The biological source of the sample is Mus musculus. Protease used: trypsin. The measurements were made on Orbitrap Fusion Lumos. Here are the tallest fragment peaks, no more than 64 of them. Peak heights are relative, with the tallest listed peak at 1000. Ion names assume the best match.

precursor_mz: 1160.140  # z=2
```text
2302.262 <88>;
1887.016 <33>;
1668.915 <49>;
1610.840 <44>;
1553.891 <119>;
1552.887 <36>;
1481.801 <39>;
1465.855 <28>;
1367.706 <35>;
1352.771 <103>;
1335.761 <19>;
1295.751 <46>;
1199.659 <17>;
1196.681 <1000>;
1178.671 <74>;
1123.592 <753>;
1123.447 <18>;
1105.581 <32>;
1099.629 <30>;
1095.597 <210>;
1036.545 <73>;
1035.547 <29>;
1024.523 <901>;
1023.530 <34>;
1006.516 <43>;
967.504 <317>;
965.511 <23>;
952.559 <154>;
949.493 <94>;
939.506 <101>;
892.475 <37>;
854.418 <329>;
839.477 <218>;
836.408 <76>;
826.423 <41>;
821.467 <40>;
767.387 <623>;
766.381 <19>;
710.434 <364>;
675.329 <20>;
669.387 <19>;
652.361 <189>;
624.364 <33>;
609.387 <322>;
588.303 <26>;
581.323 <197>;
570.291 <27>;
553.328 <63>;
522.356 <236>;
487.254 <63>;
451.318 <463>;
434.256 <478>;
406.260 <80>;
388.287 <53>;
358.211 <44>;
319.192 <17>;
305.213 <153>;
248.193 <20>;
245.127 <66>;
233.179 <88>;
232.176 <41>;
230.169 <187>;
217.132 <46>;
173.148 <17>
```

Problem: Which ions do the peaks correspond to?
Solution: 451.318: y1 | 522.356: y2 | 609.387: y3 | 710.434: y4 | 839.477: y5 | 952.559: y6 | 1099.629: y7 | 1196.681: y8 | 1295.751: y9 | 1352.771: y10 | 1465.855: y11 | 1552.887: y12 | 434.256: b1 | 581.323: b2 | 652.361: b3 | 767.387: b4 | 854.418: b5 | 967.504: b6 | 1024.523: b7 | 1123.592: b8 | 1367.706: b10 | 821.467: y5-H2O | 1178.671: y8-H2O | 836.408: b5-H2O | 949.493: b6-H2O | 1006.516: b7-H2O | 1105.581: b8-H2O | 406.260: a1 | 553.328: a2 | 624.364: a3 | 826.423: a5 | 939.506: a6 | 1095.597: a8 | 217.132: int PF-CO | 245.127: int PF | 358.211: int PFL | 487.254: int PFLE | 588.303: int PFLET | 675.329: int PFLETS | 305.213: tag ion

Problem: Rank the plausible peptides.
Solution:
1. (+304.21)-EFADSLGVPFLETSAK(+304.21) - 0.99